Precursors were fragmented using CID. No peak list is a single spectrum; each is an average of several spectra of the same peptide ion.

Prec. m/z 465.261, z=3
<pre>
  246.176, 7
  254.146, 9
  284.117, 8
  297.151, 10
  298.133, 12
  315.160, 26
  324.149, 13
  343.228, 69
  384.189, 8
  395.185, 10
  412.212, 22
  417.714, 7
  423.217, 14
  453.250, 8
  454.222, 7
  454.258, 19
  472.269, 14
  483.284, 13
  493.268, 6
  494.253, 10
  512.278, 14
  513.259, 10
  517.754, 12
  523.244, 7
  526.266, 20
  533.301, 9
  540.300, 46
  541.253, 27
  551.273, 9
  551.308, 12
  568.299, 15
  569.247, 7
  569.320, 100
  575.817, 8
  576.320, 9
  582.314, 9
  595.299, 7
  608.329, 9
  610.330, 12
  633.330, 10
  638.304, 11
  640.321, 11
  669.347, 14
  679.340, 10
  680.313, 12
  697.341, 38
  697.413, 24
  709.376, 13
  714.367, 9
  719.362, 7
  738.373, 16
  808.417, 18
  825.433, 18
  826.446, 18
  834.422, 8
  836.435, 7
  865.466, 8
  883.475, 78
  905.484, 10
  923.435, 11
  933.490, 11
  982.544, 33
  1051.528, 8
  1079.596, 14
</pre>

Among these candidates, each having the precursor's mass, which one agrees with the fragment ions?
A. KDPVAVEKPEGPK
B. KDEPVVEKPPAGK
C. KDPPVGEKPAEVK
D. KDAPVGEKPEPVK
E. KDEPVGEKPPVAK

KDAPVGEKPEPVK, option D.

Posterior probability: 99%
Interpreted peaks: y5 (569.320) | y8 (883.475) | y3 (343.228) | y10(2+) (540.300) | b7 (697.341) | y9 (982.544) | b3 (315.160) | y6 (697.413) | b4 (412.212) | b10(2+) (526.266) | y4-H2O (454.258) | y7 (826.446) | b8 (825.433) | b6 (568.299) | y4 (472.269) | y10 (1079.596) | PEPV internal (423.217) | a7 (669.347) | PEP internal (324.149) | b10-NH3(2+) (517.754) | b3-NH3 (298.133) | b7-NH3 (680.313) | y5-H2O (551.308) | b5-NH3 (494.253) | b4-NH3 (395.185) | b3-H2O (297.151) | y12(2+) (633.330) | PVGEKP internal (608.329) | y11(2+) M+1 (576.320) | PVG internal (254.146) | b6-NH3 (551.273) | y11(2+) (575.817) | DAP internal (284.117) | b10 (1051.528) | y8-H2O (865.466) | y2 (246.176) | b5-H2O (493.268)